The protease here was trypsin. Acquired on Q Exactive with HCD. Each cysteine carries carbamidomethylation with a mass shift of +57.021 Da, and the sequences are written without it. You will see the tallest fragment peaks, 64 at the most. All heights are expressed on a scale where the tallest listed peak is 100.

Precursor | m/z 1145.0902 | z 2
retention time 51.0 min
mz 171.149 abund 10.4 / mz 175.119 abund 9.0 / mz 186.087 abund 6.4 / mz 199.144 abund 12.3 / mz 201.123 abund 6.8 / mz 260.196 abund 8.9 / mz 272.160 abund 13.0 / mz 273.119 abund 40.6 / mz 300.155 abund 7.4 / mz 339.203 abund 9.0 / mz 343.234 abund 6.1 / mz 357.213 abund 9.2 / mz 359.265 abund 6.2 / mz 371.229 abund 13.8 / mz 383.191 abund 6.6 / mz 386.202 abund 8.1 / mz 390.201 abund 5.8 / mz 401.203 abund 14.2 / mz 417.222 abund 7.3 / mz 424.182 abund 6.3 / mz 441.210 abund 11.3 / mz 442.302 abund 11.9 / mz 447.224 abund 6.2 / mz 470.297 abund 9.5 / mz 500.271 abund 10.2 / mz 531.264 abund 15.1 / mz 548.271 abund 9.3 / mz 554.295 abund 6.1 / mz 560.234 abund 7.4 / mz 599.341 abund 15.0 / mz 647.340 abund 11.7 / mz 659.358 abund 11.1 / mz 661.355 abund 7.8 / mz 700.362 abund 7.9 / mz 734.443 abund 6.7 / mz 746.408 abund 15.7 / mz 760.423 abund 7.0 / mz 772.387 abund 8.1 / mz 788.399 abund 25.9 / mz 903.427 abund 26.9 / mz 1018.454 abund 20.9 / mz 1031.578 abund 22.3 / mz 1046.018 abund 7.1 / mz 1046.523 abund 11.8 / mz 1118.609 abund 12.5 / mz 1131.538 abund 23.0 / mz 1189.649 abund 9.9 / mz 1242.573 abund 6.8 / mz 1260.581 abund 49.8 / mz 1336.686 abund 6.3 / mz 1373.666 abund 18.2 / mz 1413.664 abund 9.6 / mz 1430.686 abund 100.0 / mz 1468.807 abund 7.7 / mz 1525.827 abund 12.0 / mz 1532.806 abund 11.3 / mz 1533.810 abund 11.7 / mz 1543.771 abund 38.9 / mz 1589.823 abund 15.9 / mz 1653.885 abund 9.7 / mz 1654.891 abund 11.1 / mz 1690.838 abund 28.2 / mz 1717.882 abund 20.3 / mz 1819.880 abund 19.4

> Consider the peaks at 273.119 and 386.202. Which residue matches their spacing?
Observed difference: 113.083. Matching residue: leucine or isoleucine (L/I). Residue mass: 113.084.

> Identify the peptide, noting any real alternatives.
SGQISVGAGPVM[Oxidation]ASPAEFDIVIK, probability 90%

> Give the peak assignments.
- b3, 273.12
- y9, 1031.58
- y17, 1717.88
- y15, 1589.82
- y10, 1118.61
- y15-CH4SO, 1525.83
- y14 iso1, 1533.81
- y14, 1532.81
- y17-CH4SO iso1, 1654.89
- y11, 1189.65
- y17-CH4SO, 1653.89
- y2, 260.20
- b4, 386.20
- b8, 700.36
- y14-CH4SO, 1468.81
- y6, 734.44
- y12, 1336.69
- y3, 359.27
- b6-H2O, 554.30